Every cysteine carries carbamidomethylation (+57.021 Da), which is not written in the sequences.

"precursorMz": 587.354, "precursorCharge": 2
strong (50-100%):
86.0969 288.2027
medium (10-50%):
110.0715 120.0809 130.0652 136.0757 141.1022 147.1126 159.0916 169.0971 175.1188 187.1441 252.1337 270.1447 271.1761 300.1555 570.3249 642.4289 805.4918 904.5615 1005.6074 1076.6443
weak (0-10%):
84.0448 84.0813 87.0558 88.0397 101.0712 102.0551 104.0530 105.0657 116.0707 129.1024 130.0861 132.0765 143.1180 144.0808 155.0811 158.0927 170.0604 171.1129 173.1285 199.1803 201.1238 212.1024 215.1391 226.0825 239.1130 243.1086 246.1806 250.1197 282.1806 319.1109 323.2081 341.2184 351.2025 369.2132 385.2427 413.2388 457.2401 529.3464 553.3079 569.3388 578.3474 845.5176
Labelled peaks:
m/z 84.0448: imm Q-NH3
m/z 86.0969: imm L/I
m/z 101.0712: imm Q
m/z 136.0757: imm Y
m/z 141.1022: a2+
m/z 158.0927: y1-NH3+
m/z 169.0971: b2+
m/z 173.1285: int(TV-CO)
m/z 175.1188: y1+
m/z 201.1238: int(TV)
m/z 252.1337: b3-H2O+
m/z 270.1447: b3+
m/z 271.1761: y2-NH3+
m/z 288.2027: y2+
m/z 341.2184: a4+
m/z 351.2025: b4-H2O+
m/z 369.2132: b4+
m/z 529.3464: y4+
m/z 578.3474: p-H2O++
m/z 642.4289: y5+
m/z 805.4918: y6+
m/z 904.5615: y7+
m/z 1005.6074: y8+
m/z 1076.6443: y9+
Suggested sequence: PATVYLQILR
P(correct): 0.99
Modifications: none; Monoisotopic mass: 1172.6917 Da; Intensity explained: 61%; Cleavages seen: 8 of 9; Neutral mass: 1172.693 Da; Order taken from the database: Q7-I8

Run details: This sample is of Homo sapiens origin. Experimental condition: material: serum antibodies; clinical group: pemphigus; extract: desmoglein affinity-purified (bound) fraction; method: LC-MS/MS, Q Exactive Plus. The peptides result from digestion with trypsin. Spectra were acquired by HCD fragmentation.